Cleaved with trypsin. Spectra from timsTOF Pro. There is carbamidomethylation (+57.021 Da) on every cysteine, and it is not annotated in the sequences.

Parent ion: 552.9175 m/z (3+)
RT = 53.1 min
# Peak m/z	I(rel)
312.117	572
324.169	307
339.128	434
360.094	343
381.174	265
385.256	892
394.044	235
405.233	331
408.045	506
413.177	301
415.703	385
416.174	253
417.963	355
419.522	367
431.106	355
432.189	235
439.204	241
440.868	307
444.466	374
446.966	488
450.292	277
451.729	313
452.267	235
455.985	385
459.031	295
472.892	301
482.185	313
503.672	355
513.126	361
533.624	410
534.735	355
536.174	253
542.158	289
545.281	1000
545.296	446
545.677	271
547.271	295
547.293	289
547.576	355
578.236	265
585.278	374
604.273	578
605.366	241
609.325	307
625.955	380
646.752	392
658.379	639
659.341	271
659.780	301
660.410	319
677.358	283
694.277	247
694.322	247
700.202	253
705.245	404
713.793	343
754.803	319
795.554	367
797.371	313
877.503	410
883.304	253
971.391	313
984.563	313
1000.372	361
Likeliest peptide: CFNHYGGYLCLPR - probable
Monoisotopic mass: 1655.7337 Da
Error: -1.8 ppm
Share of listed intensity explained: 13%
Backbone bonds with an ion: 3 of 12
Measured neutral mass: 1655.731 Da
Fragment ions:
- 385.256: y3
- 545.281: y4
- 658.379: y5
- 705.245: b5-NH3